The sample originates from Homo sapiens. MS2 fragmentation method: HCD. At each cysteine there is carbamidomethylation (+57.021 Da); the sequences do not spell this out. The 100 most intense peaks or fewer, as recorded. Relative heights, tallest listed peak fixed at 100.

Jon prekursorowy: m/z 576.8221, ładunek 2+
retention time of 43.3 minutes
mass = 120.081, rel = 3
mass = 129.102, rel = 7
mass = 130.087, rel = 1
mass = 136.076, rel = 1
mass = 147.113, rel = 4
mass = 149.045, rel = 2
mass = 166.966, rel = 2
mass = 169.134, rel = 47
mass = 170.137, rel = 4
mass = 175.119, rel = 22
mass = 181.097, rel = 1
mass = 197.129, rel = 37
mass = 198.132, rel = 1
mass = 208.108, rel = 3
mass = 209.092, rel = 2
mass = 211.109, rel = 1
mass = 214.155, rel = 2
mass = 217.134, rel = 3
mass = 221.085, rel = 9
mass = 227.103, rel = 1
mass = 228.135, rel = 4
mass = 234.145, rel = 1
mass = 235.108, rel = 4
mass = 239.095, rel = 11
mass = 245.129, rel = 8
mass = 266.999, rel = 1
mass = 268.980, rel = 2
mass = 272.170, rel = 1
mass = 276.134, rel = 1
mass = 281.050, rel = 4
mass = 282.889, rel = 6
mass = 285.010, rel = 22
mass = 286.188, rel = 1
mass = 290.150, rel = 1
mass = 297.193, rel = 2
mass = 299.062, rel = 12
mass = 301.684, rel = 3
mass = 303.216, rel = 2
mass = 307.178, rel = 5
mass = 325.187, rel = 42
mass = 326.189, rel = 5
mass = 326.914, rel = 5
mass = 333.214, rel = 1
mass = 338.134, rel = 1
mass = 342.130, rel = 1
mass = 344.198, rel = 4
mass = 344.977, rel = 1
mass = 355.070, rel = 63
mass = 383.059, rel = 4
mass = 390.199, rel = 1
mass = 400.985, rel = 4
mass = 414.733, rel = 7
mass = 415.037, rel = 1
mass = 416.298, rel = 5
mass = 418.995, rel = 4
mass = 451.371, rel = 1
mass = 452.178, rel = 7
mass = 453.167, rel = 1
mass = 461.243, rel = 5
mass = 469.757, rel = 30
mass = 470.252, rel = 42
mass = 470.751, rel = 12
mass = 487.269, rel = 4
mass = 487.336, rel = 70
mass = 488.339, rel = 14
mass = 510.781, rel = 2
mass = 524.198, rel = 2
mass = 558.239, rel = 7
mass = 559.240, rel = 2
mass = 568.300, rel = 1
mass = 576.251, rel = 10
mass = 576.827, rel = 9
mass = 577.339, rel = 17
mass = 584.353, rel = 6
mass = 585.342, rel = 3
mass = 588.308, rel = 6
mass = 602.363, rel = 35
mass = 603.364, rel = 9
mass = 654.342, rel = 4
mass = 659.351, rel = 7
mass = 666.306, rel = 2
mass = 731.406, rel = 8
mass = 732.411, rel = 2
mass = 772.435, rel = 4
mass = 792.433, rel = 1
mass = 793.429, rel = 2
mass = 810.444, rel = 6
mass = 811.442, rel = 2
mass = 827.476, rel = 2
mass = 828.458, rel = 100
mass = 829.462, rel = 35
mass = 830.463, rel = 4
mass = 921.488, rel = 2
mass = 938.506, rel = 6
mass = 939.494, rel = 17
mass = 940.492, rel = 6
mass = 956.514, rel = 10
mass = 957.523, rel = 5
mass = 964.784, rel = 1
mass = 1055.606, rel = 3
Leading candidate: PVQPEN(+0.98)ALKR (prob. 99%)
Formula: C50H85N15O16
Explained intensity: 68%
From protein: Torsin-1A-interacting protein 1 (TOR1AIP1, Q5JTV8)
Taxon: Homo sapiens
Peak assignments: a2 (169.134); a2 13C (170.137); y1 (175.119); b2 (197.129); b2 13C (198.132); int. PE-H2O (209.092); int. PE (227.103); int. VQ (228.135); y2-NH3 (286.188); a3 (297.193); y5++ (301.684); y2 (303.216); b3-H2O (307.178); b3 (325.187); b3 13C (326.189); int. PEN(+0.98) (342.130); y7++ (414.733); y3 (416.298); y8-H2O++ (469.757); y8-NH3++ (470.252); y8-NH3++ 13C (470.751); y4 (487.336); y4 13C (488.339); p++ (576.827); y5 (602.363); y5 13C (603.364); int. PEN(+0.98)ALK (654.342); b6 (666.306); y6 (731.406); y6 13C (732.411); y7-H2O (810.444); y7-H2O 13C (811.442); y7 (828.458); y7 13C (829.462); y7 13C2 (830.463); y8-H2O (938.506); y8-NH3 (939.494); y8-NH3 13C (940.492); y8 (956.514); y8 13C (957.523)